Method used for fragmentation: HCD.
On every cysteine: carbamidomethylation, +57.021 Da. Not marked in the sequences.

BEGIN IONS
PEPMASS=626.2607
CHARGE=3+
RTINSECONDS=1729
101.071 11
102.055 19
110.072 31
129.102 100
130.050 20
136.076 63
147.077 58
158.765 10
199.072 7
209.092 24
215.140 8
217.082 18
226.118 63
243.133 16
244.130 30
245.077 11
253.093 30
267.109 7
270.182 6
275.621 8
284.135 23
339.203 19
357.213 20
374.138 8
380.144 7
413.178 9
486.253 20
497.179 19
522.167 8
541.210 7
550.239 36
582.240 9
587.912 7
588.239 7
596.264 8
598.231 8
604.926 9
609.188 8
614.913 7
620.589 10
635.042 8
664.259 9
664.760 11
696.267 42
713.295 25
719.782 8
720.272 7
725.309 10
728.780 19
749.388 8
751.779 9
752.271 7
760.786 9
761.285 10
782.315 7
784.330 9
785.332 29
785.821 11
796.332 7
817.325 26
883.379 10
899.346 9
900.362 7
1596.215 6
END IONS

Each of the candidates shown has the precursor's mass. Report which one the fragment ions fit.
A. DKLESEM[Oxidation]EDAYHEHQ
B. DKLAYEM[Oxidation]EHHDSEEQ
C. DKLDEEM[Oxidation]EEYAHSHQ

Option: A; peptide: DKLESEM[Oxidation]EDAYHEHQ. Ion types: b and y; matched: 14 for A, 5 for B and 6 for C.

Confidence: high, 99%
Interpreted peaks:
- 101.071: immonium Q
- 102.055: immonium E
- 110.072: immonium H
- 130.050: y1-17
- 136.076: immonium Y
- 147.077: y1
- 199.072: ES-18 internal
- 215.140: LE-28 internal
- 217.082: ES internal
- 226.118: b2-18
- 243.133: LE internal
- 244.130: b2
- 245.077: ED internal
- 267.109: y2-17
- 275.621: y4^2+
- 284.135: y2
- 339.203: b3-18
- 357.213: b3
- 413.178: y3
- 486.253: b4
- 550.239: y4
- 604.926: precursor-64^3+
- 620.589: precursor-17^3+
- 664.259: b11^2+
- 664.760: b11^2+ M+1
- 696.267: y11^2+
- 713.295: y5
- 728.780: y12-64^2+
- 751.779: y12-18^2+
- 752.271: y12-17^2+
- 760.786: y12^2+
- 761.285: y12^2+ M+1
- 784.330: y6
- 785.332: y13-64^2+
- 817.325: y13^2+